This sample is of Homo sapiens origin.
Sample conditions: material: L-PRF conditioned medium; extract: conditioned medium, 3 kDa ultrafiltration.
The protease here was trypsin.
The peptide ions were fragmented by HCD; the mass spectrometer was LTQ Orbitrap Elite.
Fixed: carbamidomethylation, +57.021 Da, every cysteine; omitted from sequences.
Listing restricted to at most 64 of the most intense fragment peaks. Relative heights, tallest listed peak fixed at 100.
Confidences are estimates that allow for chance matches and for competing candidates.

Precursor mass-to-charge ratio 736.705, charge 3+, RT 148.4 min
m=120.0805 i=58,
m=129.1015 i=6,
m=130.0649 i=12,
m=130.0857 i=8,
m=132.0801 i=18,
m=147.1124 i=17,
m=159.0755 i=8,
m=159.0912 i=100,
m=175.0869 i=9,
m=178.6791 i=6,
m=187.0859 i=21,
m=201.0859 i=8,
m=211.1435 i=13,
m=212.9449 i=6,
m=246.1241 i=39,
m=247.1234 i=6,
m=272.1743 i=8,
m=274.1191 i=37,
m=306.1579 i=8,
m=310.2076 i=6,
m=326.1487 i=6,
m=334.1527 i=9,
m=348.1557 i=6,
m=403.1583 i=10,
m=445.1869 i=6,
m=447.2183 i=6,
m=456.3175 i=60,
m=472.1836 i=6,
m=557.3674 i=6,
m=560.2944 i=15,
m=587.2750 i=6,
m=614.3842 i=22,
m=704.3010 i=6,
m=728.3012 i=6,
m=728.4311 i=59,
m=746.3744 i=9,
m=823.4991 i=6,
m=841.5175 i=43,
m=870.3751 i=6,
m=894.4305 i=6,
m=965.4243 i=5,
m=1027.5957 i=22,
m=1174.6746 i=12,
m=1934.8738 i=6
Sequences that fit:
#1 SWESSSGIAEFWINGTPLVK, probability 99%
Molecular formula: C102H150N24O31; Calculated mass: 2207.0899 Da; Intensity explained: 76%; Bond coverage: 10 of 19; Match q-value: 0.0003; Neutral mass: 2207.093 Da; Cleavage: one end was not made by the enzyme
Peak assignments: imm. W = 159.0912; y4 = 456.3175; y7 = 728.4311; imm. F = 120.0805; y8 = 841.5175; a2 = 246.1241; b2 = 274.1191; y6 = 614.3842; y9 = 1027.5957; y1 = 147.1124; internal PL = 211.1435; y10 = 1174.6746; b3 = 403.1583; internal FW = 334.1527; y1-NH3 = 130.0857; internal FW-CO = 306.1579; internal AE = 201.0859; internal GT = 159.0755; y5 = 557.3674; b4-H2O = 472.1836; y8-H2O = 823.4991; y1-H2O = 129.1015; internal AEF = 348.1557